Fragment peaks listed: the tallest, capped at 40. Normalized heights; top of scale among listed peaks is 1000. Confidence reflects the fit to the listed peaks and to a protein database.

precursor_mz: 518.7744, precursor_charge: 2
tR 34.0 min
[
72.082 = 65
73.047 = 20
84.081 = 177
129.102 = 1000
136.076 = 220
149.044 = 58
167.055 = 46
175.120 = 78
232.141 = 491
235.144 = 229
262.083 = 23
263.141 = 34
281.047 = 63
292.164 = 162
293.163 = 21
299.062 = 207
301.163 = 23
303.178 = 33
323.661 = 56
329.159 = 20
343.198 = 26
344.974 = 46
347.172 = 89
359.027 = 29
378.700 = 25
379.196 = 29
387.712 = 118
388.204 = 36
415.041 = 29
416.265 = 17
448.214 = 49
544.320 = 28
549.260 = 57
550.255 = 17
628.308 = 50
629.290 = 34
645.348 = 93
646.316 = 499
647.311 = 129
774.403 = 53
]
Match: VYKPTTN(deam)GR
Reliability: 99%
Close rivals: none
Modified residues: deamidation on N7 | Chemical formula: C45H73N13O15 | Matched intensity: 57% | Cleavages seen: 7 of 8 | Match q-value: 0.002 | Organism: Streptococcus pneumoniae | Neutral mass: 1035.534 Da | Stretches of unproven order: V1-Y2
Explained peaks:
- y1, 175.120
- y2, 232.141
- y3, 347.172
- y4, 448.214
- y5, 549.260
- y6, 646.316
- y6 2+, 323.661
- y7, 774.403
- y7 2+, 387.712
- b2, 263.141
- y3-H2O, 329.159
- y6-H2O, 628.308
- y6-NH3, 629.290
- y7-H2O 2+, 378.700
- y7-NH3 2+, 379.196
- a2, 235.144
- internal YK, 292.164
- immonium V, 72.082
- immonium K-NH3, 84.081
- immonium Y, 136.076

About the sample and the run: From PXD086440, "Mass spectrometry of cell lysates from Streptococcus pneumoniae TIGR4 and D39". Species in the dataset: Streptococcus pneumoniae TIGR4 and Streptococcus pneumoniae D39. Digestion enzyme: trypsin. Spectra were acquired by HCD fragmentation; the instrument was Q Exactive HF.